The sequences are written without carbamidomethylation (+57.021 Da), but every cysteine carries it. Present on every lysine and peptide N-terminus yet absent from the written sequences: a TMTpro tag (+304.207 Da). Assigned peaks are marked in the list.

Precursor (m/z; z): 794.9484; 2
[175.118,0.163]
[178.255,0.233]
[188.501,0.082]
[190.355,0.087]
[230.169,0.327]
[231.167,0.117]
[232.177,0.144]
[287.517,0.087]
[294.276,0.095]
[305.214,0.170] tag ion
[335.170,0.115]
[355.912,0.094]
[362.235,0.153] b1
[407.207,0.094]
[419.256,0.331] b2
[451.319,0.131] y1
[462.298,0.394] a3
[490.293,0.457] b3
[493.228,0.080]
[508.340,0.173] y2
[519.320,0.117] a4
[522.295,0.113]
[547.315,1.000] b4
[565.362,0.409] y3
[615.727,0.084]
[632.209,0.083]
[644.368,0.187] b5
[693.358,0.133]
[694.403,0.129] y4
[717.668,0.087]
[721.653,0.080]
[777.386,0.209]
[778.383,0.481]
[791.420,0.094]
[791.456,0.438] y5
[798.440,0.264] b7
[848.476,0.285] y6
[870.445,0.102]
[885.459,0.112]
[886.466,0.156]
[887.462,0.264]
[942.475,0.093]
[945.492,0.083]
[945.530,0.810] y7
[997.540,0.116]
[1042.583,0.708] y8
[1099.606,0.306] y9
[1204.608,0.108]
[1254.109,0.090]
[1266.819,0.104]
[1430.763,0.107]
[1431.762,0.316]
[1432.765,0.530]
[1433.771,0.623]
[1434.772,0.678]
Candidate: GGAGPPGPEGGK (prob. 99%)
Mods: only the fixed ones; Formula: C57[13C]14H115N15[15N]4O21; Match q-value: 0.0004; Source protein: Collagen alpha-1(III) chain (COL3A1, P02461); Residues: 696-707; Protein's organism: Homo sapiens; Residues the ladder does not order: none

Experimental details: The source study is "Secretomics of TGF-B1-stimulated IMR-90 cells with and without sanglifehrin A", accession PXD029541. This sample is of Homo sapiens origin. Sample conditions: strain: IMR-90; material: lung fibroblast culture supernatant (secretome); method: TMT multiplexed, Orbitrap Fusion Lumos; extract: tryptic peptides. Peptides were produced with trypsin as the protease.